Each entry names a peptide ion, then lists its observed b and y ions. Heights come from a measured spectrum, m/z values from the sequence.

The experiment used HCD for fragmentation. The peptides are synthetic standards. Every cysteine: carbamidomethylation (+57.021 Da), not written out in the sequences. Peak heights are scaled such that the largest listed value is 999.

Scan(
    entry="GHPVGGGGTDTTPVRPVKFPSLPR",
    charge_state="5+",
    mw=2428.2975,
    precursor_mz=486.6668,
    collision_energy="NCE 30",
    mass_to_charge=[175.119, 195.088, 272.172, 285.174, 292.140, 310.151, 358.708, 385.256, 391.209, 422.756, 448.230, 464.954, 472.288, 472.290, 498.637, 505.252, 532.319, 562.273, 569.341, 570.661, 598.867, 604.344, 619.295, 648.401, 696.927, 716.409, 747.451, 797.975, 844.504, 855.489],
    y=[24, 853, 75, 629, 34, 18, 142, 50, 65, 29, 87, 292, 294, 294, 86, 112, 80, 163, 848, 123, 40, 47, 207, 41, 999, 130, 133, 114, 28, 28],
    label=["y1", "b2", "y2", "y5^2+", "b3", "b8^2+", "y6^2+", "y3", "b4", "y7^2+", "b5", "y12^3+", "y4", "y8^2+", "y13^3+", "b6", "y14^3+", "b7", "y5", "y15^3+", "y10^2+", "y16^3+", "b8", "y11^2+", "y12^2+", "y6", "y13^2+", "y14^2+", "y7", "y15^2+"]
)

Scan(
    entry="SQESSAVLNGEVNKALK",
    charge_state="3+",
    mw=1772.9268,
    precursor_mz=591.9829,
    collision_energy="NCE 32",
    mass_to_charge=[147.113, 216.098, 260.197, 331.234, 336.724, 345.140, 429.756, 459.329, 486.777, 543.319, 573.372, 590.242, 592.854, 628.372, 671.888, 689.310, 715.404, 779.925, 801.483, 858.504, 972.547, 1085.631, 1184.700],
    y=[241, 999, 102, 138, 19, 179, 71, 58, 167, 296, 131, 28, 249, 147, 227, 31, 479, 842, 92, 502, 673, 589, 121],
    label=["y1", "b2", "y2", "y3", "y6^2+", "b3", "y8^2+", "y4", "y9^2+", "y10^2+", "y5", "b6", "y11^2+", "y12^2+", "y13^2+", "b7", "y14^2+", "y15^2+", "y7", "y8", "y9", "y10", "y11"]
)

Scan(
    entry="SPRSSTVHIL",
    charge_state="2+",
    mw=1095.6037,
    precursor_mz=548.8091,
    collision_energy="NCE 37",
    mass_to_charge=[132.102, 185.092, 245.186, 341.193, 358.190, 382.245, 426.720, 483.262, 616.305, 715.373, 852.432],
    y=[12, 11, 46, 8, 7, 34, 235, 16, 151, 999, 177],
    label=["y1", "b2", "y2", "b3", "b7^2+", "y3", "b8^2+", "b9^2+", "b6", "b7", "b8"]
)

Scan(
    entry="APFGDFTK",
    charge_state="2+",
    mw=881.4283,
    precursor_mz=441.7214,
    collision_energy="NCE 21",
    mass_to_charge=[147.113, 169.097, 248.160, 316.166, 357.676, 395.229, 406.203, 488.214, 510.256, 567.277, 714.346, 811.398],
    y=[23, 374, 13, 92, 100, 42, 999, 141, 14, 109, 356, 78],
    label=["y1", "b2", "y2", "b3", "y6^2+", "y3", "y7^2+", "b5", "y4", "y5", "y6", "y7"]
)

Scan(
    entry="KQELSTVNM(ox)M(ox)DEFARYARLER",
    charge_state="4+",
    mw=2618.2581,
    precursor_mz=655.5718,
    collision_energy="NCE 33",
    mass_to_charge=[175.119, 257.161, 304.162, 386.203, 394.556, 404.227, 417.246, 437.570, 475.913, 499.287, 573.936, 586.320, 591.331, 611.951, 644.973, 678.656, 707.667, 713.365, 745.361, 786.436, 786.883, 788.375, 831.062, 917.422, 1060.996],
    y=[999, 263, 45, 138, 109, 49, 51, 332, 51, 111, 45, 45, 120, 88, 45, 66, 199, 73, 104, 69, 54, 325, 68, 60, 52],
    label=["y1", "b2", "y2", "b3", "y9^3+", "y6^2+", "y3", "y10^3+", "y11^3+", "b4", "y13^3+", "b5", "y9^2+", "y14^3+", "y15^3+", "y16^3+", "y17^3+", "y11^2+", "y18^3+", "b7", "y12^2+", "y19^3+", "y20^3+", "y14^2+", "y17^2+"]
)

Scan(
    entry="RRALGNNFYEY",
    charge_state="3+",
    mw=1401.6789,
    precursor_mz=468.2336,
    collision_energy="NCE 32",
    mass_to_charge=[182.081, 311.124, 334.701, 391.723, 465.257, 546.789, 611.310, 782.438, 929.506],
    y=[653, 12, 49, 999, 655, 333, 382, 58, 45],
    label=["y1", "y2", "b6^2+", "b7^2+", "b8^2+", "b9^2+", "b10^2+", "b7", "b8"]
)

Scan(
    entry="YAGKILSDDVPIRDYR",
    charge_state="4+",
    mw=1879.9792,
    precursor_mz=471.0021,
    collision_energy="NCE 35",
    mass_to_charge=[175.119, 235.108, 273.821, 292.129, 305.159, 323.700, 338.182, 361.701, 410.227, 420.224, 453.209, 459.761, 517.275, 530.626, 533.308, 549.634, 573.313, 574.788, 609.310, 618.304, 646.392, 674.846, 722.394, 731.388, 795.436, 819.447, 823.947, 918.516, 963.478, 1235.601],
    y=[60, 52, 8, 5, 3, 2, 999, 4, 122, 15, 12, 373, 132, 13, 28, 19, 27, 56, 10, 243, 5, 324, 16, 222, 7, 12, 4, 2, 6, 3],
    label=["y1", "b2", "y6^3+", "b3", "y4^2+", "b6^2+", "y2", "y5^2+", "y6^2+", "b4", "y3", "y7^2+", "y8^2+", "y13^3+", "b5", "y14^3+", "y15^3+", "y9^2+", "y4", "y10^2+", "b6", "y11^2+", "y5", "y12^2+", "y13^2+", "y6", "y14^2+", "y7", "b9", "y10"]
)

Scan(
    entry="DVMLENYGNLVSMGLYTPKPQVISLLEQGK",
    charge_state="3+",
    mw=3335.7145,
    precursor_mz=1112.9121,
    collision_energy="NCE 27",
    mass_to_charge=[215.103, 332.193, 346.143, 459.227, 461.235, 588.270, 702.313, 769.451, 774.436, 865.376, 936.035, 1045.072, 1094.606, 1149.525, 1208.169, 1211.699, 1236.680, 1318.212, 1375.233, 1436.847, 1439.755],
    y=[513, 125, 999, 401, 147, 219, 179, 94, 89, 145, 236, 304, 179, 103, 106, 231, 348, 162, 140, 167, 188],
    label=["b2", "y3", "b3", "b4", "y4", "b5", "b6", "y14^2+", "y7", "b7", "y17^2+", "y19^2+", "y20^2+", "b10", "y22^2+", "y11", "y23^2+", "y24^2+", "y25^2+", "y13", "y26^2+"]
)

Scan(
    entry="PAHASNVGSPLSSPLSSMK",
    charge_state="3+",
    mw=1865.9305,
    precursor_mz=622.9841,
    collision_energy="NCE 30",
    mass_to_charge=[147.113, 169.097, 331.681, 365.185, 367.683, 377.193, 411.199, 452.217, 459.725, 516.267, 523.781, 565.301, 578.268, 662.354, 677.337, 734.358, 749.386, 821.390, 836.418, 885.446, 949.502, 1046.555],
    y=[212, 180, 92, 70, 85, 51, 139, 86, 65, 59, 673, 49, 169, 381, 155, 192, 260, 577, 999, 81, 218, 451],
    label=["y1", "b2", "y6^2+", "y3", "b8^2+", "b4", "b9^2+", "y4", "b10^2+", "b11^2+", "y10^2+", "y5", "b6", "y6", "b7", "b8", "y7", "b9", "y8", "y18^2+", "y9", "y10"]
)

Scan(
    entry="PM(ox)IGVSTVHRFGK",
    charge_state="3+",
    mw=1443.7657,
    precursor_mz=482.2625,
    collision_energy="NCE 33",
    mass_to_charge=[147.113, 204.134, 245.095, 254.156, 322.685, 351.203, 358.180, 372.219, 415.201, 422.743, 466.259, 507.304, 514.269, 515.793, 544.304, 547.792, 600.846, 621.327, 644.363, 649.837, 674.364, 702.349, 743.431, 844.479, 931.511, 1087.601],
    y=[414, 171, 889, 82, 411, 204, 183, 256, 171, 151, 300, 299, 262, 116, 637, 79, 921, 136, 999, 68, 468, 140, 220, 144, 323, 130],
    label=["y1", "y2", "b2", "y4^2+", "y5^2+", "y3", "b3", "y6^2+", "b4", "y7^2+", "y8^2+", "y4", "b5", "y9^2+", "y10^2+", "b10^2+", "y11^2+", "b11^2+", "y5", "b12^2+", "y12^2+", "b7", "y6", "y7", "y8", "y10"]
)

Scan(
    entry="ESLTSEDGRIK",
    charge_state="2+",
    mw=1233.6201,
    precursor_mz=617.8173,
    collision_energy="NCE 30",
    mass_to_charge=[147.113, 217.082, 260.197, 330.166, 402.714, 431.214, 453.238, 473.319, 509.780, 544.765, 553.296, 588.346, 717.389, 804.421, 905.469, 1018.553, 1088.522],
    y=[379, 316, 69, 135, 100, 104, 414, 294, 443, 82, 255, 292, 361, 999, 907, 148, 147],
    label=["y1", "b2", "y2", "b3", "y7^2+", "b4", "y8^2+", "y4", "y9^2+", "b10^2+", "y10^2+", "y5", "y6", "y7", "y8", "y9", "b10"]
)

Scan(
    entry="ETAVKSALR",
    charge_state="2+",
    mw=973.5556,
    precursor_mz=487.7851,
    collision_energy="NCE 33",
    mass_to_charge=[175.119, 231.098, 287.687, 302.135, 359.240, 372.740, 401.203, 423.264, 446.272, 574.367, 673.436, 744.473],
    y=[523, 91, 169, 140, 92, 303, 67, 126, 665, 999, 304, 426],
    label=["y1", "b2", "y5^2+", "b3", "y3", "y7^2+", "b4", "y8^2+", "y4", "y5", "y6", "y7"]
)

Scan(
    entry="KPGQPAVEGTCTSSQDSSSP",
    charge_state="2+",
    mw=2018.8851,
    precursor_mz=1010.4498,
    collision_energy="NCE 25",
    mass_to_charge=[116.071, 203.103, 226.155, 411.235, 579.325, 678.393, 700.827, 764.857, 807.436, 822.370, 865.886, 909.402, 952.918, 965.505, 1125.536, 1226.583, 1313.615, 1400.647, 1528.706],
    y=[327, 388, 437, 592, 302, 887, 204, 338, 598, 999, 590, 244, 498, 314, 227, 404, 545, 342, 268],
    label=["y1", "y2", "b2", "b4", "b6", "b7", "b14^2+", "b15^2+", "b8", "b16^2+", "b17^2+", "b18^2+", "b19^2+", "b10", "b11", "b12", "b13", "b14", "b15"]
)